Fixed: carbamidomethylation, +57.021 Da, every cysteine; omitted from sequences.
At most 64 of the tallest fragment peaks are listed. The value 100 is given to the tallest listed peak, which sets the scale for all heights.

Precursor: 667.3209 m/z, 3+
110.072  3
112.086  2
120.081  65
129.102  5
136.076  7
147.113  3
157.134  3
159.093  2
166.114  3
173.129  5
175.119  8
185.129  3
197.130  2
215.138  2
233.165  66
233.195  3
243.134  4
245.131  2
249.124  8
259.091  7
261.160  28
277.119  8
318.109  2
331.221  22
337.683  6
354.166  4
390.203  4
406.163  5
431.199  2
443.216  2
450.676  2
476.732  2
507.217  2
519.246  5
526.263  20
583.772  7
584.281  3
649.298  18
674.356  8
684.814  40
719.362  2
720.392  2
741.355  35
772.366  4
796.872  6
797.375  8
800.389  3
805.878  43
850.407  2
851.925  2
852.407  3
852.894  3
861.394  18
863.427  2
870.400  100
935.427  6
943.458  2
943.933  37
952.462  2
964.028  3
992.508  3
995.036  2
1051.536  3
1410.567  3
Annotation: y1 +R = 175.119 | y2 +R = 331.221 | y2^2 = 166.114 | y5 +EVD = 674.356 | y5^2 = 337.683 | y7^2 +YD = 476.732 | y8^2 +V = 526.263 | y9^2 +D = 583.772 | y10^2 +M = 649.298 | y11^2 +A = 684.814 | y12^2 +L = 741.355 | y13^2 +E = 805.878 | y14^2 +E = 870.400 | y15^2 +F = 943.933 | b2 +LF = 261.160 | b3 +E = 390.203 | b4 +E = 519.246 | y6-NH3 = 772.366 | y7-NH3 = 935.427 | y13-H2O^2 = 796.872 | y14-H2O^2 = 861.394 | a2 = 233.165 | int LA-CO = 157.134 | int LA = 185.129 | int EL-CO = 215.138 | int EL = 243.134 | int FE-CO = 249.124 | int EE = 259.091 | int FE = 277.119 | int AMD = 318.109 | int FEE = 406.163 | int LAMD = 431.199 | int EELA = 443.216 | immonium R-NH3 = 112.086 | immonium F = 120.081 | immonium Y = 136.076 | y13-H2O^2 13C = 797.375
First choice: LFEELAMDVYDEVDRR, confident
Modifications: none; Theoretical neutral mass: 1998.9357 Da; Precursor error: +2.6 ppm; Backbone bonds with an ion: 12 of 15; Observed mass: 1998.941 Da; Order not fixed by the main ion series: Y10-D11, E12-D14

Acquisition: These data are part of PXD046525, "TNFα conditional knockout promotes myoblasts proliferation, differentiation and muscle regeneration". Origin (species): Mus musculus. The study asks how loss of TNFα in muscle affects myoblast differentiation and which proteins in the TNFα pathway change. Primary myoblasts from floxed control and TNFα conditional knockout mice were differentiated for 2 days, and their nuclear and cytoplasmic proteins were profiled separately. Experimental condition: material: primary myoblasts; genotype: floxed control (Tnf flox); time: 2 days differentiation; extract: nuclear protein fraction. Digested with trypsin. Spectra were recorded on Orbitrap Exploris 480 using HCD fragmentation.